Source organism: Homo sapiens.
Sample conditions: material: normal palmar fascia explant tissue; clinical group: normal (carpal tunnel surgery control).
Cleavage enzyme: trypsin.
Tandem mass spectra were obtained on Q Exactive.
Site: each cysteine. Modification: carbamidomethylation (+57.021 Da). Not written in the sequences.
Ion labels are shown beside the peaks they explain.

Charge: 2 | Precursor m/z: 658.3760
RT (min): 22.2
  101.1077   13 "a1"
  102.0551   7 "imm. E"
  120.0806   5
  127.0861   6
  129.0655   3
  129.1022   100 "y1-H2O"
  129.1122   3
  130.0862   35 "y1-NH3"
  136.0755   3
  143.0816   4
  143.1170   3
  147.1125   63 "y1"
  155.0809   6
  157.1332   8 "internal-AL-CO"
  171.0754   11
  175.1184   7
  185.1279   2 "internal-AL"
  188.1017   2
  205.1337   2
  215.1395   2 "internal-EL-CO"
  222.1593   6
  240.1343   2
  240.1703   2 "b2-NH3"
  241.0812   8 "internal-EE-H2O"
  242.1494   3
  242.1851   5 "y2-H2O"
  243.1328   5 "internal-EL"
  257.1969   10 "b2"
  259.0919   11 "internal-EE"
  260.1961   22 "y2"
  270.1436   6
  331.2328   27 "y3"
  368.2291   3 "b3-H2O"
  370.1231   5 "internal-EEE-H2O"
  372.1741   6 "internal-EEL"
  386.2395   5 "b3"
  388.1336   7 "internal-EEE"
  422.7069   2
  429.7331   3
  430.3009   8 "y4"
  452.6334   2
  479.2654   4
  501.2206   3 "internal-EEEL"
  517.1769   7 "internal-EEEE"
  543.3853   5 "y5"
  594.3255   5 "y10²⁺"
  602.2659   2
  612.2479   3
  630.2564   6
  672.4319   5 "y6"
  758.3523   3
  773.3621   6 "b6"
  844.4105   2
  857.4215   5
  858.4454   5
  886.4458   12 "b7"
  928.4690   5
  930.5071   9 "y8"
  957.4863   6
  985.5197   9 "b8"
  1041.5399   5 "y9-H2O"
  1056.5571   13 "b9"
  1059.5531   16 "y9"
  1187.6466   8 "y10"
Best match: KKEEEELVALK
How sure: confident, 99%
Runners-up: nothing close
Mods: none
Molecular formula: C58H102N14O20
Share of listed intensity explained: 79%
Bond coverage: 9 of 10